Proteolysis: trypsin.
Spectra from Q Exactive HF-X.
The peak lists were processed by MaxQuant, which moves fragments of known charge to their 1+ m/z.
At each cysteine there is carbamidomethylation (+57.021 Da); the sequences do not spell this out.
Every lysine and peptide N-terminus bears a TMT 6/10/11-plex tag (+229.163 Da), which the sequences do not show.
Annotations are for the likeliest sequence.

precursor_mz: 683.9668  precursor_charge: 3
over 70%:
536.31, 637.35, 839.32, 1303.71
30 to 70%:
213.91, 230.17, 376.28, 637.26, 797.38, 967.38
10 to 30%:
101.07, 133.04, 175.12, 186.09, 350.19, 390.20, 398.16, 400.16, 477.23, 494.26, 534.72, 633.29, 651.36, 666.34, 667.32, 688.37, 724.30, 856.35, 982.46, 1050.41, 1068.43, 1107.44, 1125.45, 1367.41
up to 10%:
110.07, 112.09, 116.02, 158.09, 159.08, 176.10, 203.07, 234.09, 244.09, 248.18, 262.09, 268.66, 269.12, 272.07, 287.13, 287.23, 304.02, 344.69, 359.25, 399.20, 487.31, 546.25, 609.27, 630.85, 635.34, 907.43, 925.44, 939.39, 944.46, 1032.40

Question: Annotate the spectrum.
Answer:
- 101.07: Imm-Q
- 133.04: Imm-C(cam)
- 158.09: internal-GQ-28
- 159.08: internal-TG
- 186.09: internal-GQ
- 203.07: internal-SD
- 230.17: tag ion
- 234.09: internal-CT-28
- 244.09: internal-DQ
- 262.09: internal-CT
- 268.66: y2(2+)
- 269.12: internal-QTG-18
- 287.13: internal-QTG
- 359.25: y1-17
- 376.28: y1
- 390.20: b1
- 399.20: y4(2+)
- 477.23: b2
- 536.31: y2
- 609.27: a3
- 637.26: b3
- 637.35: y3
- 724.30: b4
- 797.38: y4
- 839.32: b5
- 907.43: y5-18
- 925.44: y5
- 939.39: a6
- 967.38: b6
- 982.46: y6
- 1050.41: b7-18
- 1068.43: b7
- 1107.44: b8-18
- 1125.45: b8

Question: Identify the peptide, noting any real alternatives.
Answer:
#1 CSCSDQTGQCTCK - almost certain

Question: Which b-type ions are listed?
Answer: b1, b2, b3, b4, b5, b6, b7 and b8.

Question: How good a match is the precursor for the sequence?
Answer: Calculation gives m/z 683.9669, hence an error of -0.2 ppm.

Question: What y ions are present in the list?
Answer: y1, y2, y3, y4, y5 and y6.